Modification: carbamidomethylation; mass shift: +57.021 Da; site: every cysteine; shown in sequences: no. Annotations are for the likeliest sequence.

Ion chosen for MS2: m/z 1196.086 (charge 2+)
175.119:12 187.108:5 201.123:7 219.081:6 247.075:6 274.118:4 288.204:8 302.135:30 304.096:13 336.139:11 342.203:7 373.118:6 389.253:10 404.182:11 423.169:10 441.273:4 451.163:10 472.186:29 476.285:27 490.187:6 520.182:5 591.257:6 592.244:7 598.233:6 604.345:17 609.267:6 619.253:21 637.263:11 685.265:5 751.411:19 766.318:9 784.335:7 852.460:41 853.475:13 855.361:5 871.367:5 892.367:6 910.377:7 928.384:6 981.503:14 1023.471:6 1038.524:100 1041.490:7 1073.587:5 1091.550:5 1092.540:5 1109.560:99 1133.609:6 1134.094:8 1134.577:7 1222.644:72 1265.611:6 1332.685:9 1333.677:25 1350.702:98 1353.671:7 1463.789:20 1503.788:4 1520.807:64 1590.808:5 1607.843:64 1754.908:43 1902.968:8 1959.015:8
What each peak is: [(1038.524, "y9"), (1109.560, "y10"), (1350.702, "y12"), (1222.644, "y11"), (1520.807, "y14"), (1607.843, "y15"), (1754.908, "y16"), (852.460, "y7"), (302.135, "b3"), (472.186, "b5-H2O"), (476.285, "y4"), (1333.677, "y12-NH3"), (619.253, "b6-H2O"), (1463.789, "y13"), (751.411, "y6"), (604.345, "y5"), (981.503, "y8"), (304.096, "internal-DMG"), (175.119, "y1"), (336.139, "internal-MGF"), (637.263, "b6"), (451.163, "internal-DMGF"), (389.253, "y3"), (1332.685, "y12-H2O"), (766.318, "b7-H2O"), (1959.015, "y18"), (288.204, "y2"), (784.335, "b7"), (910.377, "b9-H2O"), (219.081, "internal-DM-CO"), (1023.471, "b10-H2O"), (609.267, "a6"), (928.384, "b9"), (247.075, "internal-DM"), (1590.808, "y15-NH3"), (871.367, "b8"), (187.108, "b2"), (1091.550, "y10-H2O"), (1092.540, "y10-NH3"), (1503.788, "y14-NH3")]
Proposed sequence: SVDMGFFSGIQLAGETFQSTLR
Conf.: almost certain, 99%
Mods: none | Chemical formula: C106H163N27O34S | Calculated monoisotopic mass: 2390.1576 Da | Backbone bonds with an ion: 19 of 21 | Measured neutral mass: 2390.157 Da | Order not fixed by the main ion series: S1-V2, G5-F6

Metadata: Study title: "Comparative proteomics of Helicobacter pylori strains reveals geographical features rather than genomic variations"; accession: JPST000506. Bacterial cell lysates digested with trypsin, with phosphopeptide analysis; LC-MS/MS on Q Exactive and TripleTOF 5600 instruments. Sample conditions: organism: Helicobacter pylori. The protein sample was treated with trypsin for digestion.